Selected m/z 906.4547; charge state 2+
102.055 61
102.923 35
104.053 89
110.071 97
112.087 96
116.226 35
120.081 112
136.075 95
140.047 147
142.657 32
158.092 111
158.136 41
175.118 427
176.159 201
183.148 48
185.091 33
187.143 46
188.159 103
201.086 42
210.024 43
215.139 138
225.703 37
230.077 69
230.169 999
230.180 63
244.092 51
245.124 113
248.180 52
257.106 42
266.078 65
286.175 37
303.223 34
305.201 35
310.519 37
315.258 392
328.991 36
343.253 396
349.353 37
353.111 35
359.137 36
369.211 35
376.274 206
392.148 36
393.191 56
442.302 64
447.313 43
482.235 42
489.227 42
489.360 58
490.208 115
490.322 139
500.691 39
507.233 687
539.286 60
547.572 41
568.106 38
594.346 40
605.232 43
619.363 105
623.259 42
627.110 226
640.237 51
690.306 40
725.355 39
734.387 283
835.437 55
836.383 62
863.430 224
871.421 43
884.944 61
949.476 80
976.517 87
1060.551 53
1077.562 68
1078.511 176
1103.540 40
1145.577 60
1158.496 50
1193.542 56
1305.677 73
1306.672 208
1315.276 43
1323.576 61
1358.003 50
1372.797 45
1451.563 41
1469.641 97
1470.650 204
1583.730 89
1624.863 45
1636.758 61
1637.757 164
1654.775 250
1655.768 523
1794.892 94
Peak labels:
175.12 → y1
393.19 → y3
507.23 → y4
836.38 → y7
949.48 → y8
1078.51 → y9
1193.54 → y10
1469.64 → y12
343.25 → b1
490.32 → b2
619.36 → b3
734.39 → b4
863.43 → b5
976.52 → b6
1077.56 → b7
1305.68 → b9
158.09 → y1-NH3
245.12 → y2-NH3
489.23 → y4-H2O
490.21 → y4-NH3
605.23 → y5-NH3
315.26 → a1
835.44 → a5
102.06 → immonium E
104.05 → immonium M
112.09 → immonium R-NH3
120.08 → immonium F
230.17 → whole tag
Best hit: (tmt)-LFEDEITLDNMSR - 99%
PTMs: a TMT 6/10/11-plex tag on the N-terminus
Formula: C75[13C]4H127N18[15N]O27S
Calculated monoisotopic mass: 1810.8974 Da
Precursor mass error: -1.4 ppm
Intensity explained: 51%
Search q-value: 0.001
Order not fixed by the main ion series: L8-D9, M11-S12

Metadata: The biological source of the sample is Nematostella vectensis. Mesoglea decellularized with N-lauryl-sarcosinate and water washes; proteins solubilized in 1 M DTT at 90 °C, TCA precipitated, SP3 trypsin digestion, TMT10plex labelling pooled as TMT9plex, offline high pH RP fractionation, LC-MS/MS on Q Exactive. The protease here was trypsin. Measured on Q Exactive.